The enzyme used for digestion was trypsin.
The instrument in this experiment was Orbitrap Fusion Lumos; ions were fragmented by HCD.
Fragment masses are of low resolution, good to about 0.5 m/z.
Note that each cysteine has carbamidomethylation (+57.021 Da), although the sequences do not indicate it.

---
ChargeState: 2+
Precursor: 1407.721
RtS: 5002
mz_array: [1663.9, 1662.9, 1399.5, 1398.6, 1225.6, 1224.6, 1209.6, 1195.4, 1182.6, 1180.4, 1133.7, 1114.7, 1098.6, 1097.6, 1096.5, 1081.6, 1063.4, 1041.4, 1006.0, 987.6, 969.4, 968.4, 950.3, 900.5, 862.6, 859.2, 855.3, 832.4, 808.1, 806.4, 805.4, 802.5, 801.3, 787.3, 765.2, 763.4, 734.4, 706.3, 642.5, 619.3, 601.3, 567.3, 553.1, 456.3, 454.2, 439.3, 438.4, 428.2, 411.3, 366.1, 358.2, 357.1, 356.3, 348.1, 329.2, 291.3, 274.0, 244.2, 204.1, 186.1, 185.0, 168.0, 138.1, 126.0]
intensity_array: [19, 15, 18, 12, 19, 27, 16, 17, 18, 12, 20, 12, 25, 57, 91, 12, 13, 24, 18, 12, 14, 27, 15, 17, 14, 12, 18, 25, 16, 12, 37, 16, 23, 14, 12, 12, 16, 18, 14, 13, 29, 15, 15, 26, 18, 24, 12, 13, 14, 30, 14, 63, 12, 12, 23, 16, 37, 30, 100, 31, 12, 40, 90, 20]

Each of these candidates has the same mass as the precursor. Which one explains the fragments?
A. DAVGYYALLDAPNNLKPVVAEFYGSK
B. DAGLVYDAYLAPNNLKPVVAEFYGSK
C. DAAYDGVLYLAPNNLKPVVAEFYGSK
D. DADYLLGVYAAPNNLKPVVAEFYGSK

Answer: B, DAGLVYDAYLAPNNLKPVVAEFYGSK. Matching b and y ions: 10 for A, 21 for B, 13 for C and 10 for D.

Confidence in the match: 99%
Identified fragments: y(10) 1096.5; b(4) 357.1; y(10) 13C 1097.6; b(8) 805.4; b(3) 244.2; y(5) or b(6)-H2O 601.3; b(9) 968.4; y(11) 1224.6; b(5) 456.3; y(15)²⁺ 832.4; a(4) 329.2; y(7) 801.3; y(15) 13C 1663.9; y(11) 13C 1225.6; a(7) 706.3; y(18)²⁺ 1006.0; y(4) 454.2; y(8) 900.5; b(7) 734.4; y(3) 291.3; y(15) 1662.9; b(9)-H2O 950.3; b(9) 13C 969.4; b(4) 13C 358.2; b(8)-H2O 787.3; b(10)-H2O 1063.4; a(5) 428.2; b(6) 619.3; parent-H2O²⁺ 1398.6; b(10) 1081.6; b(8) 13C 806.4